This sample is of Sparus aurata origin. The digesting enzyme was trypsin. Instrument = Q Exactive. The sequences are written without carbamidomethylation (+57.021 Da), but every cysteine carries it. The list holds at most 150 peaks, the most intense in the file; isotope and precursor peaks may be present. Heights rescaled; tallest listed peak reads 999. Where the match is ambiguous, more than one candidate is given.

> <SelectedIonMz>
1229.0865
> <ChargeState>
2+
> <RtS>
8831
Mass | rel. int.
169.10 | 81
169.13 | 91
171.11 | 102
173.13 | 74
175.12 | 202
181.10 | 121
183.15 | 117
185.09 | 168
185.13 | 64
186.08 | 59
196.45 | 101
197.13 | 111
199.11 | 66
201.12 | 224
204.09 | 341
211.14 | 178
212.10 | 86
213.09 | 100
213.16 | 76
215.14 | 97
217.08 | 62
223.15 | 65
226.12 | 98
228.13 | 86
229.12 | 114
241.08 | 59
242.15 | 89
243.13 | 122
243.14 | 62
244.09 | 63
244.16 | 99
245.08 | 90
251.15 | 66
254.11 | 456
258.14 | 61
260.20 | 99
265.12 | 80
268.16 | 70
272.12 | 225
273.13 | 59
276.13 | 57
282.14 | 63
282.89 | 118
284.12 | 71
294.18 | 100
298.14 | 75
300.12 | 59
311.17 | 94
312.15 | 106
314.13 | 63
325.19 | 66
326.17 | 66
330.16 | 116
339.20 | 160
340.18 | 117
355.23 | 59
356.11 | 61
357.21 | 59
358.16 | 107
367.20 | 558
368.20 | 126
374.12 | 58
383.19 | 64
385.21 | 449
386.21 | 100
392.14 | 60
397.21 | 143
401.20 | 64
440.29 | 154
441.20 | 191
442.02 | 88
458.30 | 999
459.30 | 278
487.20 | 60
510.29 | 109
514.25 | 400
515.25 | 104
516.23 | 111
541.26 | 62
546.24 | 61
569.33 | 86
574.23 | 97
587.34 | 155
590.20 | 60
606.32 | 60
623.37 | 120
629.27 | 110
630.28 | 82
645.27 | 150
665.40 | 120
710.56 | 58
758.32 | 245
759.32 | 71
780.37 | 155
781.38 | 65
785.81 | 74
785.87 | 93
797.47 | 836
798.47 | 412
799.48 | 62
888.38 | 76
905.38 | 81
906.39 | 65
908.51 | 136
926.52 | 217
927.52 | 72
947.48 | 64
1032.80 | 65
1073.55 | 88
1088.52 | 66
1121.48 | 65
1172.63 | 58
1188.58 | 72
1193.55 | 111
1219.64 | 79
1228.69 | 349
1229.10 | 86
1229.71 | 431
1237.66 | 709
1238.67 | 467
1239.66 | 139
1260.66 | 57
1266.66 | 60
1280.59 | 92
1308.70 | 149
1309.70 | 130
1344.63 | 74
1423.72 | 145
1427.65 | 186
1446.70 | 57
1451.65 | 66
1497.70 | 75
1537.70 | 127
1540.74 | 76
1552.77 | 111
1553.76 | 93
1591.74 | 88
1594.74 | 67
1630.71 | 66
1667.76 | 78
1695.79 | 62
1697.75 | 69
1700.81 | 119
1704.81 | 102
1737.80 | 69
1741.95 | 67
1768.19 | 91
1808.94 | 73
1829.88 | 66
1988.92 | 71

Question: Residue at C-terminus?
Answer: Residue: lysine (K).

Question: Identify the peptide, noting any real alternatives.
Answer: [Acetyl]-AASLEDEFEDAPDVEPLEPTLK
Assignment confidence: high, 99%

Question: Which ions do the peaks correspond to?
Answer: 169.10 int(AP), 171.11 int(PT-CO), 173.13 int(SL-CO), 181.10 int(PT-H2O), 183.15 int(PL-CO), 185.09 b2, 197.13 int(TL-H2O), 199.11 int(PT), 201.12 int(SL), 211.14 int(PL), 213.09 int(PD), 215.14 int(TL), 217.08 int(ED-CO), 229.12 int(VE), 243.13 int(LE), 245.08 int(ED), 254.11 b3-H2O, 260.20 y2, 272.12 b3, 273.13 b3 iso1, 284.12 int(DAP), 312.15 int(PDV), 326.17 int(VEP), 330.16 int(SLE), 340.18 int(EPL), 356.11 int(EDE-H2O), 357.21 a4, 358.16 int(LED), 367.20 b4-H2O, 368.20 b4-H2O iso1, 374.12 int(EDE), 383.19 int(APDV), 385.21 b4, 386.21 b4 iso1, 392.14 int(DEF), 401.20 int(ASLE), 440.29 y4-H2O, 441.20 int(PDVE), 458.30 y4, 459.30 y4 iso1, 487.20 int(LEDE), 514.25 b5, 515.25 b5 iso1, 569.33 y5-H2O, 587.34 y5, 629.27 b6, 630.28 b6 iso1, 758.32 b7, 759.32 b7 iso1, 797.47 y7, 798.47 y7 iso1, 799.48 y7 iso2, 905.38 b8, 906.39 b8 iso1, 908.51 y8-H2O, 926.52 y8, 927.52 y8 iso1, 1219.64 y11-H2O, 1237.66 y11, 1238.67 y11 iso1, 1239.66 y11 iso2, 1308.70 y12, 1309.70 y12 iso1, 1423.72 y13, 1552.77 y14, 1553.76 y14 iso1

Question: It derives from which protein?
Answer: Guided entry of tail-anchored proteins factor 3, ATPase (GET3, A0A671XQX3), residues 2 to 23.

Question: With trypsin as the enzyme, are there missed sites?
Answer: There are none.

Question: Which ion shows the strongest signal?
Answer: Peak m/z 458.30 -> y4: the last 4 residues (PTLK), charge 1+.